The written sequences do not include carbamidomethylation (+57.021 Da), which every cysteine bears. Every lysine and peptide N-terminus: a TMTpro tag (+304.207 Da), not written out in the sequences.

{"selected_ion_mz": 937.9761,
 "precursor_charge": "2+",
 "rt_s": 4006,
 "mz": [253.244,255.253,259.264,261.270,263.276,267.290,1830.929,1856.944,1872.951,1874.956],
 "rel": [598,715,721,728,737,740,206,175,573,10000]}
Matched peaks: 1874.956 = p
Interpretation: TQVTETPCSPPTPR (60%)

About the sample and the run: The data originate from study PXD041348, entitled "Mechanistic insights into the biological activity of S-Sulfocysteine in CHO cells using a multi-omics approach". Origin (species): Cricetulus griseus. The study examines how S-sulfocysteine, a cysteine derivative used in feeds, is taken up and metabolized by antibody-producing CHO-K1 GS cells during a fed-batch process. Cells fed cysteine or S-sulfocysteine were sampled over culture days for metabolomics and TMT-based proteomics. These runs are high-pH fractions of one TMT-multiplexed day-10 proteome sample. Recorded for this sample: run type: fraction series; strain: CHO-K1 GS; material: cells; extract: tryptic peptides, high pH reversed-phase fraction; fraction: fraction 2. Enzymatic digestion was performed using trypsin. The instrument in this experiment was timsTOF Pro.